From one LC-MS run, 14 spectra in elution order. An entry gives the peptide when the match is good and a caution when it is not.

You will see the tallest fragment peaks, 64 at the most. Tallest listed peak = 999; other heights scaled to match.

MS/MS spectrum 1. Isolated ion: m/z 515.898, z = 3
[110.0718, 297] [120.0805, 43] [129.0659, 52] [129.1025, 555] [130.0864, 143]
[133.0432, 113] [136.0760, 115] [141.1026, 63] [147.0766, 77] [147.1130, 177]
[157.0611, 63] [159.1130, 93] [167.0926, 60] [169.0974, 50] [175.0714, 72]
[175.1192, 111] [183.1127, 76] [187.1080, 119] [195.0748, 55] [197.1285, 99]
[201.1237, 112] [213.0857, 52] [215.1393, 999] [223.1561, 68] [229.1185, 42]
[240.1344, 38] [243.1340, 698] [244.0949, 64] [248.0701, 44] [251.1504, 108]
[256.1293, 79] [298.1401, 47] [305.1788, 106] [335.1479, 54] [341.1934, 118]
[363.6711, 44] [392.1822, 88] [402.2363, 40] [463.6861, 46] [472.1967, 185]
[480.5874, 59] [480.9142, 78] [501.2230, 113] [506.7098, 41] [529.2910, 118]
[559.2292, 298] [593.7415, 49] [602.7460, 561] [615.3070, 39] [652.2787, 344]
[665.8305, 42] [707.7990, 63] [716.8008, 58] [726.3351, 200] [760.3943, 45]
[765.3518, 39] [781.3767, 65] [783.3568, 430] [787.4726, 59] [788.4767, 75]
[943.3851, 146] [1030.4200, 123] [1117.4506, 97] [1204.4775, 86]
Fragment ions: 147.1130 y1 +K, 341.1934 y2 +H(+57.02), 501.2230 y3 +C(+57.02), 726.3351 y5 +PQ, 363.6711 y5 2+, 783.3568 y6 +G, 392.1822 y6 2+, 943.3851 y7 +C(+57.02), 472.1967 y7 2+, 1030.4200 y8 +S, 1117.4506 y9 +S, 559.2292 y9 2+, 1204.4775 y10 +S, 602.7460 y10 2+, 652.2787 y11 2+ +V, 716.8008 y12 2+ +E, 243.1340 b2 +LE, 129.1025 y1-H2O, 130.0864 y1-NH3, 463.6861 y7-NH3 2+, 506.7098 y8-H2O 2+, 593.7415 y10-H2O 2+, 707.7990 y12-H2O 2+, 215.1393 a2, 147.0766 internal SS-CO, 157.0611 internal SS-H2O, 159.1130 internal VS-CO, 169.0974 internal VS-H2O, 175.0714 internal SS, 187.1080 internal VS, 201.1237 internal EV-CO, 229.1185 internal EV, 248.0701 internal SC(+57.02), 110.0718 immonium H, 133.0432 immonium C(cam)
Putative peptide: LEVSSSC(+57.02)GPQC(+57.02)H(+57.02)K - fairly confident
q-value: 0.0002 | Residues whose order the peaks leave open: P9-Q10

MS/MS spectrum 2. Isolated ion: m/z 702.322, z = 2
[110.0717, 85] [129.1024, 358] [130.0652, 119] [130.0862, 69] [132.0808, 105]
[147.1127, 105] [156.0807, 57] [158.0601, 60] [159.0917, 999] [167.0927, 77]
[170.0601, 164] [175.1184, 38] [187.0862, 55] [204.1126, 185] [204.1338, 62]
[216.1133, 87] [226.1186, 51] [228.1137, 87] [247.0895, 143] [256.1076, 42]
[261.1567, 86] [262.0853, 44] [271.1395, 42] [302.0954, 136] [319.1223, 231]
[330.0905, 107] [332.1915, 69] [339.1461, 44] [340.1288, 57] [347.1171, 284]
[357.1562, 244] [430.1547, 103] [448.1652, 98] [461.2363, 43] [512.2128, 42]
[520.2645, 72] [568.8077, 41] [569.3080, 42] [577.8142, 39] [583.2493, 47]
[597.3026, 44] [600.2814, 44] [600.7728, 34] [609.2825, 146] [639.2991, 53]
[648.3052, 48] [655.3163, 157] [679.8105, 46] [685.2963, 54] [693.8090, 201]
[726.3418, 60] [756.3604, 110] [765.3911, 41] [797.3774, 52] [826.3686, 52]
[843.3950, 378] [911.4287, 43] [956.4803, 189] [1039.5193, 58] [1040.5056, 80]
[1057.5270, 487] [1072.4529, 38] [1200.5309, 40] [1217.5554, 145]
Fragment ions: 147.1127 y1 +K, 261.1567 y2 +N, 332.1915 y3 +A, 461.2363 y4 +E, 655.3163 y5 +H(+57.02), 756.3604 y6 +T, 843.3950 y7 +S, 956.4803 y8 +I, 1057.5270 y9 +T, 1217.5554 y10 +C(+57.02), 609.2825 y10 2+, 347.1171 b2 +WC(+57.02), 448.1652 b3 +T, 1072.4529 b8, 129.1024 y1-H2O, 130.0862 y1-NH3, 826.3686 y7-NH3, 1039.5193 y9-H2O, 1040.5056 y9-NH3, 520.2645 y9-H2O 2+, 1200.5309 y10-NH3, 600.2814 y10-H2O 2+, 600.7728 y10-NH3 2+, 430.1547 b3-H2O, 319.1223 a2, 693.8090 prec-NH3 2+, 262.0853 internal C(+57.02)T, 512.2128 internal STH(+57.02)E, 110.0717 immonium H, 159.0917 immonium W
Putative peptide: WC(+57.02)TISTH(+57.02)EANK - leaning

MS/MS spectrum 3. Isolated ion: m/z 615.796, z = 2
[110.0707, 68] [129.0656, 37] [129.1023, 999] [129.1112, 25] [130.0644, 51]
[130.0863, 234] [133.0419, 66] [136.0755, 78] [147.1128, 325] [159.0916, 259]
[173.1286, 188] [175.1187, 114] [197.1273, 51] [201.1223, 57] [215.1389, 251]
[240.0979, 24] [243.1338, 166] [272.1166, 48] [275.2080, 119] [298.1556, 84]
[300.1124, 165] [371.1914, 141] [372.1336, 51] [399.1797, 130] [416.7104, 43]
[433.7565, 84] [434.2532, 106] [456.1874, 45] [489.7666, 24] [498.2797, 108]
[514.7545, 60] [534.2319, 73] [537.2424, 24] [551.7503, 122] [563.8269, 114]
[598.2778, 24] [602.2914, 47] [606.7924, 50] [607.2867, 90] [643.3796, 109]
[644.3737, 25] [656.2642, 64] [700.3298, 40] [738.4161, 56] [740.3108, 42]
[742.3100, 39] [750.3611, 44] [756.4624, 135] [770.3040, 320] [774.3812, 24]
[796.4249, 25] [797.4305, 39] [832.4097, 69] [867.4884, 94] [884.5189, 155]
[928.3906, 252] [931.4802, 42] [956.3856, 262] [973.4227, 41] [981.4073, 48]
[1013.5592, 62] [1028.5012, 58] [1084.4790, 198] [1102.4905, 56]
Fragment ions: 147.1128 y1 +K, 275.2080 y2 +K, 832.4097 y6, 416.7104 y6 2+, 931.4802 y7 +V, 300.1124 b2 +C(+39.99)R, 399.1797 b3 +V, 656.2642 b5 +PC(+57.02), 770.3040 b6 +N, 956.3856 b7 +W, 1084.4790 b8 +K, 129.1023 y1-H2O, 130.0863 y1-NH3, 534.2319 b8-NH3 2+, 272.1166 a2, 742.3100 a6, 928.3906 a7, 606.7924 prec-H2O 2+, 607.2867 prec-NH3 2+, 372.1336 internal PC(+57.02)N, 133.0419 immonium C(cam), 159.0916 immonium W
Putative peptide: C(+39.99)RVPC(+57.02)NWKK - leaning

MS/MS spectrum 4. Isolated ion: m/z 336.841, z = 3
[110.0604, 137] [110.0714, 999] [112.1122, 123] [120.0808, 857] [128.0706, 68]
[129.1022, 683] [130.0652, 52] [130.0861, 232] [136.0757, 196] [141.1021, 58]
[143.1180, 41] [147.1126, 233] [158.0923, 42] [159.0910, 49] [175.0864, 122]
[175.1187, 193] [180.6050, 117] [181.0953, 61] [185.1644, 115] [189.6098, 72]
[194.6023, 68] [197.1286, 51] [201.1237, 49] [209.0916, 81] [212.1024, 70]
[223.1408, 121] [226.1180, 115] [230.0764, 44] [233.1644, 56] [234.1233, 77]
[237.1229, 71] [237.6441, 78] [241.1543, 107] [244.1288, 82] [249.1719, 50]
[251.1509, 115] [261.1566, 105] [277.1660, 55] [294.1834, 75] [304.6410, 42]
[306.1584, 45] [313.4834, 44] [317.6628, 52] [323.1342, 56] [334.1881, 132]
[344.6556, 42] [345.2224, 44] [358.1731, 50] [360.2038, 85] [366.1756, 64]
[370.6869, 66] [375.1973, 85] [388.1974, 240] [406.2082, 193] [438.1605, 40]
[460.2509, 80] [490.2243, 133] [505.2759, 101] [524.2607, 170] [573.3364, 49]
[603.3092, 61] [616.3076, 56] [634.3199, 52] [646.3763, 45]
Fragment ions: 147.1126 y1 +K, 261.1566 y2 +N, 375.1973 y3 +N, 490.2243 y4 +D, 603.3092 y5 +L, 370.6869 y6 2+ +H, 406.2082 b3 +(+26.02)-ELH, 634.3199 b5 +LD, 317.6628 b5 2+, 129.1022 y1-H2O, 130.0861 y1-NH3, 244.1288 y2-NH3, 358.1731 y3-NH3, 388.1974 b3-H2O, 194.6023 b3-H2O 2+, 616.3076 b5-H2O, 366.1756 b6-NH3 2+, 128.0706 a1, 241.1543 a2, 110.0714 immonium H
Putative peptide: (+26.02)-ELHLDNNK - leaning

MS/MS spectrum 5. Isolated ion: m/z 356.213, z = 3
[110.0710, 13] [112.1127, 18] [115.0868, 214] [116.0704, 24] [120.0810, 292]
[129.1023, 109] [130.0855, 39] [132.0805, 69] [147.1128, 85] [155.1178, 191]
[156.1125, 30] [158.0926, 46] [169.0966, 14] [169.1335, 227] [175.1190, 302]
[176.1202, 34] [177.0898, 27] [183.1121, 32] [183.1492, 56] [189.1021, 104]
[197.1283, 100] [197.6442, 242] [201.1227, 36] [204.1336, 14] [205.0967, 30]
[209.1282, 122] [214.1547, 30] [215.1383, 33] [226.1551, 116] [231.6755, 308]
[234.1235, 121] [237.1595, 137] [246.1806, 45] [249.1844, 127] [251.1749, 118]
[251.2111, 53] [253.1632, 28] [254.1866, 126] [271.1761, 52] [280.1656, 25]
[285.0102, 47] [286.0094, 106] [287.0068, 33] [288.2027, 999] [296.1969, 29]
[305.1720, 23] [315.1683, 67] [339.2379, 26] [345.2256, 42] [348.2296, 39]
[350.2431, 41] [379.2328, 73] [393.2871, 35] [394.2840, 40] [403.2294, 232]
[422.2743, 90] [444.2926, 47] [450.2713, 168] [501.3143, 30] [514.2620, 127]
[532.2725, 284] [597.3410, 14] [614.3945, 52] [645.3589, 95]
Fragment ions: 175.1190 y1 +R, 288.2027 y2 +L, 403.2294 y3 +D, 532.2725 y4 +E, 645.3589 y5 +L, 226.1551 b2 +(+26.02)-AK, 422.2743 b4 +PV, 158.0926 y1-NH3, 271.1761 y2-NH3, 514.2620 y4-H2O, 209.1282 b2-NH3, 394.2840 a4, 176.1202 y1 M+1
Putative peptide: (+26.02)-AKPVLEDLR - leaning

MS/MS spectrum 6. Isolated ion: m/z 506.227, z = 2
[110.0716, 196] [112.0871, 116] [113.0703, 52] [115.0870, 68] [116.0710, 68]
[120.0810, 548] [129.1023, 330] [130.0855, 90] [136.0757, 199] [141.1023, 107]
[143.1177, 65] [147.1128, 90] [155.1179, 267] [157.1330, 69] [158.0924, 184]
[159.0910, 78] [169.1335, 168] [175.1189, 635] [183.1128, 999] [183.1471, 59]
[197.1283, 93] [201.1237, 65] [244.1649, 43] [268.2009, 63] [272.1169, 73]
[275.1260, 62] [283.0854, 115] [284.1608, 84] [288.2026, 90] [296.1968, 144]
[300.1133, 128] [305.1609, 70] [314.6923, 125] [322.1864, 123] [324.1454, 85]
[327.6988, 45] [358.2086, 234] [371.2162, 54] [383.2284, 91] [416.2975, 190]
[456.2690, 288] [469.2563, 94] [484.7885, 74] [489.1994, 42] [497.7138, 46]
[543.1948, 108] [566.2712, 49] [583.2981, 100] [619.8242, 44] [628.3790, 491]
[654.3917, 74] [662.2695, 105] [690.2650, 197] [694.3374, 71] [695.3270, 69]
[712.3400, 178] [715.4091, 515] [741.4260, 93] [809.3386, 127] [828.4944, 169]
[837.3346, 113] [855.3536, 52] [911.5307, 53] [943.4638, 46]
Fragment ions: 175.1189 y1 +R, 322.1864 y2 +F, 469.2563 y3 +F, 583.2981 y4 +N, 712.3400 y5 +E, 300.1133 b2 +C(+39.99)R, 543.1948 b4 +EN, 690.2650 b5 +F, 837.3346 b6 +F, 158.0924 y1-NH3, 305.1609 y2-NH3, 566.2712 y4-NH3, 283.0854 b2-NH3, 272.1169 a2, 662.2695 a5, 809.3386 a6, 497.7138 prec-NH3 2+, 112.0871 immonium R-NH3, 120.0810 immonium F
Putative peptide: C(+39.99)RENFFR - leaning

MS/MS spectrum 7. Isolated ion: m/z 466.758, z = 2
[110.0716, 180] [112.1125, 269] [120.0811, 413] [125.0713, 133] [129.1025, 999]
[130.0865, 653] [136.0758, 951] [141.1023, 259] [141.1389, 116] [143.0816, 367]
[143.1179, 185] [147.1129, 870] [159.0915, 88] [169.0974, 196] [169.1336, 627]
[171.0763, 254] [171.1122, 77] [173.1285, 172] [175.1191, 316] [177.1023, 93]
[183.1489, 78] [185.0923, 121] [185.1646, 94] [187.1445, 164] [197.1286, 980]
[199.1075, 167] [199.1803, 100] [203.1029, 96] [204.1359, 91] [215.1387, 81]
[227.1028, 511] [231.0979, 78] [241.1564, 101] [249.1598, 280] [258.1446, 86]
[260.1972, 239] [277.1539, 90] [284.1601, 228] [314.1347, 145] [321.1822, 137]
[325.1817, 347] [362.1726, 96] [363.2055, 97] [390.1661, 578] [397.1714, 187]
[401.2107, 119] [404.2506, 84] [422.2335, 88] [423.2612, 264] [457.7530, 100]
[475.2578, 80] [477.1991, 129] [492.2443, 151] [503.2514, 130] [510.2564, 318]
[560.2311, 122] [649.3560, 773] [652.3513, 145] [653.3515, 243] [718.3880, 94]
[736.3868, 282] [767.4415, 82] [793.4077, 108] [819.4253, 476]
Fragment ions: 147.1129 y1 +K, 260.1972 y2 +I, 423.2612 y3 +Y, 649.3560 y5 +PE, 325.1817 y5 2+, 736.3868 y6 +S, 793.4077 y7 +G, 197.1286 b2 +(+26.02)-IG, 284.1601 b3 +S, 510.2564 b5 +PE, 129.1025 y1-H2O, 130.0865 y1-NH3, 363.2055 b4-H2O, 492.2443 b5-H2O, 112.1125 a1, 169.1336 a2, 457.7530 prec-H2O 2+, 185.0923 internal SP, 199.1075 internal PE-CO, 227.1028 internal PE, 249.1598 internal YI-CO, 277.1539 internal YI, 314.1347 internal SPE, 390.1661 internal PEY, 477.1991 internal SPEY, 503.2514 internal PEYI, 136.0758 immonium Y
Putative peptide: (+26.02)-IGSPEYIK - leaning

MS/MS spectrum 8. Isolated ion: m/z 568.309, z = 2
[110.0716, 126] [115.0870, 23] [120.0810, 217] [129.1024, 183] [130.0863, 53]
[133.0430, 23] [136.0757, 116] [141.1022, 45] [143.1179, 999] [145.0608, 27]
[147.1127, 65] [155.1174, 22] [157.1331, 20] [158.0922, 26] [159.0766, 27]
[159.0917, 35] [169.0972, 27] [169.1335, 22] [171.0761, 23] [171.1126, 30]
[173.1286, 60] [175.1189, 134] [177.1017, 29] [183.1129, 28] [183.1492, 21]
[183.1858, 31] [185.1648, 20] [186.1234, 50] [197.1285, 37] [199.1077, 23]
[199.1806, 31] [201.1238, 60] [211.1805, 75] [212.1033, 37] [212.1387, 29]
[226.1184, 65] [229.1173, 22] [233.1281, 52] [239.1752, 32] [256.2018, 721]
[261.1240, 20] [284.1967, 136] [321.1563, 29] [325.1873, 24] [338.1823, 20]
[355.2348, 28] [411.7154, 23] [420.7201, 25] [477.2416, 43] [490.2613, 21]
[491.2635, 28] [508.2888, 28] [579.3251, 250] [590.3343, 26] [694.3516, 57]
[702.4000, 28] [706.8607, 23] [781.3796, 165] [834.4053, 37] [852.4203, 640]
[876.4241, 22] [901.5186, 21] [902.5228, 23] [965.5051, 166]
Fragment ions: 175.1189 y1 +R, 338.1823 y2 +Y, 508.2888 y4 +GL, 579.3251 y5 +A, 694.3516 y6 +D, 781.3796 y7 +S, 852.4203 y8 +A, 965.5051 y9 +L, 171.1126 b1 +(+57.02)-L, 284.1967 b2 +L, 355.2348 b3 +A, 158.0922 y1-NH3, 321.1563 y2-NH3, 491.2635 y4-NH3, 834.4053 y8-H2O, 143.1179 a1, 256.2018 a2, 159.0766 internal AS, 136.0757 immonium Y
Putative peptide: (+57.02)-LLASDAGLYR - fairly confident
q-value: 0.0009 | Residues whose order the peaks leave open: G7-L8

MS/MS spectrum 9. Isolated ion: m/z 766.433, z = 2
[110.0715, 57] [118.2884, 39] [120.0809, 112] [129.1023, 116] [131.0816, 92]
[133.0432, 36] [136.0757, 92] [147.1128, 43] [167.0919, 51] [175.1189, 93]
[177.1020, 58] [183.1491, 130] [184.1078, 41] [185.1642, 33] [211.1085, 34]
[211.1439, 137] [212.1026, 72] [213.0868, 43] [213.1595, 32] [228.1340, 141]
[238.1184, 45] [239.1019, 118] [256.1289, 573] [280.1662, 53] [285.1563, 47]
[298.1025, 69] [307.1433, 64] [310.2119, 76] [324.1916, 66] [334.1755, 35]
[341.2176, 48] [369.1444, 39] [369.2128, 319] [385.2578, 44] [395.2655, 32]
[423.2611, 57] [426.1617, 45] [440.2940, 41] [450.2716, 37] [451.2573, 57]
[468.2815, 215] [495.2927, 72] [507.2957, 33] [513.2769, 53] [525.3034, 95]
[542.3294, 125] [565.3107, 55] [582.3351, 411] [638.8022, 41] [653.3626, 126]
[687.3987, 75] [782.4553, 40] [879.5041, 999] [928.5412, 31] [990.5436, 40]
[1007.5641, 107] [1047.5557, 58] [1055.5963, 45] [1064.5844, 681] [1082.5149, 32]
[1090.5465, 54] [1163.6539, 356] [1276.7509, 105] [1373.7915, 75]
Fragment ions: 175.1189 y1 +R, 582.3351 y6, 782.4553 y8 +SI, 879.5041 y9 +P, 1007.5641 y10 +Q, 1064.5844 y11 +G, 1163.6539 y12 +V, 1373.7915 y14 +PI, 687.3987 y14 2+, 256.1289 b2 +(+57.02)-TP, 369.2128 b3 +I, 468.2815 b4 +V, 525.3034 b5 +G, 653.3626 b6 +Q, 565.3107 y6-NH3, 990.5436 y10-NH3, 1047.5557 y11-NH3, 238.1184 b2-H2O, 450.2716 b4-H2O, 507.2957 b5-H2O, 131.0816 a1, 228.1340 a2, 341.2176 a3, 183.1491 internal PI-CO, 185.1642 internal IV-CO, 211.1439 internal PI, 212.1026 internal PGG, 213.1595 internal IV, 285.1563 internal VGQ, 310.2119 internal PIV, 495.2927 internal PIVGQ
Putative peptide: (+57.02)-TPIVGQPSIPGGPVR - leaning

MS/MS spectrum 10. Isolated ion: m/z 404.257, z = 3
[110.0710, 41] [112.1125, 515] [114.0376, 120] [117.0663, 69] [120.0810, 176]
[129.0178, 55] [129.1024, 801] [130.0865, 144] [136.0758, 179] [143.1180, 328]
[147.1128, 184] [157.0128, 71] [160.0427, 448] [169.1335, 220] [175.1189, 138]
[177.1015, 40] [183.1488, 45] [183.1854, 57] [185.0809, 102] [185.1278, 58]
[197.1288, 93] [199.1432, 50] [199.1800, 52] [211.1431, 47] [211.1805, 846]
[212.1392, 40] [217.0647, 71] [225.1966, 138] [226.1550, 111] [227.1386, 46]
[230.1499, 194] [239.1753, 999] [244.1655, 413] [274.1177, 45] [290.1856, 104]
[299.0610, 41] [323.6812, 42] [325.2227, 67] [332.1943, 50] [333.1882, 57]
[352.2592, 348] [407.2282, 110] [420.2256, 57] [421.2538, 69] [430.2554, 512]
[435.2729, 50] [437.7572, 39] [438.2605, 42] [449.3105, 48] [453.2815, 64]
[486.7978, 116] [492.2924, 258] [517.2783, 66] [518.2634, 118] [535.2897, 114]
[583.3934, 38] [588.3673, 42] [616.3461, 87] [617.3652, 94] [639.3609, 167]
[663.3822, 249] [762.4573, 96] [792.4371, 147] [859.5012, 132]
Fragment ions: 147.1128 y1 +K, 244.1655 y2 +P, 407.2282 y3 +Y, 535.2897 y4 +Q, 663.3822 y5 +K, 332.1943 y5 2+, 762.4573 y6 +V, 859.5012 y7 +P, 430.2554 y7 2+, 486.7978 y8 2+ +I, 239.1753 b2 +(+26.02)-VL, 352.2592 b3 +I, 449.3105 b4 +P, 129.1024 y1-H2O, 130.0865 y1-NH3, 226.1550 y2-H2O, 227.1386 y2-NH3, 517.2783 y4-H2O, 518.2634 y4-NH3, 323.6812 y5-NH3 2+, 211.1805 a2, 169.1335 internal PV-CO, 183.1488 internal IP-CO, 197.1288 internal PV, 211.1431 internal IP, 325.2227 internal PVK, 420.2256 internal KQY, 453.2815 internal PVKQ, 616.3461 internal PVKQY, 136.0758 immonium Y
Putative peptide: (+26.02)-VLIPVKQYPK - fairly confident
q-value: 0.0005 | Residues whose order the peaks leave open: V1-L2

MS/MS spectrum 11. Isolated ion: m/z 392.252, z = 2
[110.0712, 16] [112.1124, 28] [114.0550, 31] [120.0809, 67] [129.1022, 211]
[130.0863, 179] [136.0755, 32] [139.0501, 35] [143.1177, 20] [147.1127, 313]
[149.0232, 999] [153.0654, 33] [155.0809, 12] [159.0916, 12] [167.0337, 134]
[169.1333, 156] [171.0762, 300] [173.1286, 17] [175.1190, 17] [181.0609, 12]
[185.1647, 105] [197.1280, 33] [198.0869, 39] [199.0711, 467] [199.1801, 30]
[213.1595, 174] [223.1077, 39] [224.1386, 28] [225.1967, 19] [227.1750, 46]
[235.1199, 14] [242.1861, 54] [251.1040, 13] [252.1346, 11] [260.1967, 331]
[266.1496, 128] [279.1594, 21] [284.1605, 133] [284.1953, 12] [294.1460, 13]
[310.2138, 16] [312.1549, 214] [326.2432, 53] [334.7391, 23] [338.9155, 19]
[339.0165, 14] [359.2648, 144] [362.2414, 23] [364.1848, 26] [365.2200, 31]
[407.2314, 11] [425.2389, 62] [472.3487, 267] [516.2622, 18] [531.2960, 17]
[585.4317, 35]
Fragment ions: 147.1127 y1 +K, 260.1967 y2 +L, 359.2648 y3 +V, 472.3487 y4 +I, 585.4317 y5 +I, 199.0711 b2 +(+26.02)-DG, 312.1549 b3 +I, 425.2389 b4 +I, 129.1022 y1-H2O, 130.0863 y1-NH3, 242.1861 y2-H2O, 181.0609 b2-H2O, 294.1460 b3-H2O, 407.2314 b4-H2O, 114.0550 a1, 171.0762 a2, 284.1605 a3, 185.1647 internal IV-CO, 199.1801 internal II-CO, 213.1595 internal IV, 227.1750 internal II, 284.1953 internal GII, 326.2432 internal IIV
Putative peptide: (+26.02)-DGIIVLK - leaning

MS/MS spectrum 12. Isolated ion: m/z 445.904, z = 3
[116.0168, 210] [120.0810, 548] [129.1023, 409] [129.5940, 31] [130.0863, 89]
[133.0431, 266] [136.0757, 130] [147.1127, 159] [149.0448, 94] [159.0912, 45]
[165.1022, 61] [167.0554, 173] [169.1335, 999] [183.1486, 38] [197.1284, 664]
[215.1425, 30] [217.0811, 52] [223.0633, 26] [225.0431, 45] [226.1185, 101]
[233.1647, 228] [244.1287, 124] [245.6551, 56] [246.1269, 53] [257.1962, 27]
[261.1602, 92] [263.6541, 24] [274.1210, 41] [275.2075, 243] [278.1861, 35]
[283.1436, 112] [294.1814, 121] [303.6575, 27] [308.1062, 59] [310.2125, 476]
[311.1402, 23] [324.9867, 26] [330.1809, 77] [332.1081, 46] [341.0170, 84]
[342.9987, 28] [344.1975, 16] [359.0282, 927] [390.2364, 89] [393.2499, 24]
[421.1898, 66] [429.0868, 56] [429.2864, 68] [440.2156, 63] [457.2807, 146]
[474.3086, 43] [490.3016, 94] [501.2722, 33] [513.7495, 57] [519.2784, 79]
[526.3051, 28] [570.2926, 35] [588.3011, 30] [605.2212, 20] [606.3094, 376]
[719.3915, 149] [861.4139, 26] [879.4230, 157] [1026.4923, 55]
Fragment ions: 147.1127 y1 +K, 275.2075 y2 +K, 390.2364 y3 +D, 519.2784 y4 +E, 606.3094 y5 +S, 303.6575 y5 2+, 719.3915 y6 +L, 879.4230 y7 +C(+57.02), 440.2156 y7 2+, 1026.4923 y8 +F, 513.7495 y8 2+, 570.2926 y9 2+ +L, 197.1284 b2 +(+26.02)-AV, 310.2125 b3 +L, 457.2807 b4 +F, 129.1023 y1-H2O, 130.0863 y1-NH3, 257.1962 y2-H2O, 129.5940 y2-NH3 2+, 588.3011 y5-H2O, 861.4139 y7-H2O, 169.1335 a2, 429.2864 a4, 217.0811 internal SE, 233.1647 internal LF-CO, 244.1287 internal DK, 246.1269 internal C(+57.02)L-CO, 261.1602 internal LF, 274.1210 internal C(+57.02)L, 308.1062 internal FC(+57.02), 332.1081 internal SED, 421.1898 internal LFC(+57.02), 120.0810 immonium F, 133.0431 immonium C(cam)
Putative peptide: (+26.02)-AVLFC(+57.02)LSEDKK - fairly confident
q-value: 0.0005 | Residues whose order the peaks leave open: A1-V2

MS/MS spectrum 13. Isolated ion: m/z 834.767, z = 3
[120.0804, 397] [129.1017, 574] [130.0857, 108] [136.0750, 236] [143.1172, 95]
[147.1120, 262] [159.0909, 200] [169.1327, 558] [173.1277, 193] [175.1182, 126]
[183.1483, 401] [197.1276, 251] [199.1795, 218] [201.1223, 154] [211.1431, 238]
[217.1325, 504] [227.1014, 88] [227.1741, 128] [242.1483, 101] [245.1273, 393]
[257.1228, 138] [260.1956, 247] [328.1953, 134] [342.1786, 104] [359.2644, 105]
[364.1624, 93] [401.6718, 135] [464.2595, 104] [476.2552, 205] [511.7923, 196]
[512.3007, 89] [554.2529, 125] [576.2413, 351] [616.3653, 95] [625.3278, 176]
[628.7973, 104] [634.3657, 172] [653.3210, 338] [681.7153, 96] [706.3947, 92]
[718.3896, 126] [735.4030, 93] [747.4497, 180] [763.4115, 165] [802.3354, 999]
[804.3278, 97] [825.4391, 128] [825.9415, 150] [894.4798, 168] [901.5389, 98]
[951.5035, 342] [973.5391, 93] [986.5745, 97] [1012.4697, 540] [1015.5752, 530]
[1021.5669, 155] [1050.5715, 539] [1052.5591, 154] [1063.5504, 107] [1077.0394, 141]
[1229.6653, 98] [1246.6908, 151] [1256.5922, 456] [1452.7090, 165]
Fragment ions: 147.1120 y1 +K, 364.1624 y3 +GC(+57.02), 576.2413 y5 +PD, 802.3354 y7 +PE, 401.6718 y7 2+, 1012.4697 y9 +PI, 1256.5922 y11 +PF, 628.7973 y11 2+, 1452.7090 y13 +PV, 464.2595 b4, 634.3657 b6 +GI, 747.4497 b7 +L, 894.4798 b8 +M(+15.99), 951.5035 b9 +G, 476.2552 b9 2+, 1050.5715 b10 +V, 1246.6908 b12 +PV, 129.1017 y1-H2O, 130.0857 y1-NH3, 986.5745 b10-CH4SO, 143.1172 a2, 169.1327 internal VP-CO, 183.1483 internal PI-CO, 197.1276 internal VP, 199.1795 internal IL-CO, 211.1431 internal PI, 217.1325 internal PF-CO, 227.1014 internal PE, 227.1741 internal IL, 245.1273 internal PF, 342.1786 internal PFP, 120.0804 immonium F
Putative peptide: AVVH(+57.02)GILM(+15.99)GVPVPFPIPEPDGC(+57.02)K - leaning

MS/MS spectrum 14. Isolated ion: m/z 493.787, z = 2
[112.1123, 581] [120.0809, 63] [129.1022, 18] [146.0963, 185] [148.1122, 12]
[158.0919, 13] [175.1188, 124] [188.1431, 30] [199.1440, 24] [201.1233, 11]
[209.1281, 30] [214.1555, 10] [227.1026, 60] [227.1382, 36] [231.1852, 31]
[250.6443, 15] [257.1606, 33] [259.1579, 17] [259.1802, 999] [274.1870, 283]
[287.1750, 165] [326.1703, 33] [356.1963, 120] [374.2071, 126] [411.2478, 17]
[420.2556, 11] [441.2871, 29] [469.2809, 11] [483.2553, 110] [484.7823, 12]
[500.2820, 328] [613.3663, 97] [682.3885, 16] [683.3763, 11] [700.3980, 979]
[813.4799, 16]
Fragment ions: 175.1188 y1 +R, 274.1870 y2 +V, 500.2820 y4 +PE, 250.6443 y4 2+, 613.3663 y5 +L, 700.3980 y6 +S, 813.4799 y7 +L, 287.1750 b2 +(+26.02)-FL, 374.2071 b3 +S, 158.0919 y1-NH3, 257.1606 y2-NH3, 483.2553 y4-NH3, 682.3885 y6-H2O, 683.3763 y6-NH3, 356.1963 b3-H2O, 469.2809 b4-H2O, 146.0963 a1, 259.1802 a2, 484.7823 prec-H2O 2+, 201.1233 internal LS, 227.1026 internal PE, 326.1703 internal PEV, 120.0809 immonium F
Putative peptide: (+26.02)-FLSLPEVR - fairly confident
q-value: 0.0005 | Residues whose order the peaks leave open: P5-E6

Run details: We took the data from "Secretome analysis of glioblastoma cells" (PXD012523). This sample is of Homo sapiens origin. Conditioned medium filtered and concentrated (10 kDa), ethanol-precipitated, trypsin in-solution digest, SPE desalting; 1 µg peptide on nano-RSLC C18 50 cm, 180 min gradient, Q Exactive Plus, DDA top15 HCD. Experimental condition: strain: LN308 glioblastoma cell line; material: conditioned medium (secretome); medium: serum-free DMEM; extract: ethanol-precipitated proteins, tryptic digest. Proteins were subjected to digestion with trypsin. Fragmentation method: HCD.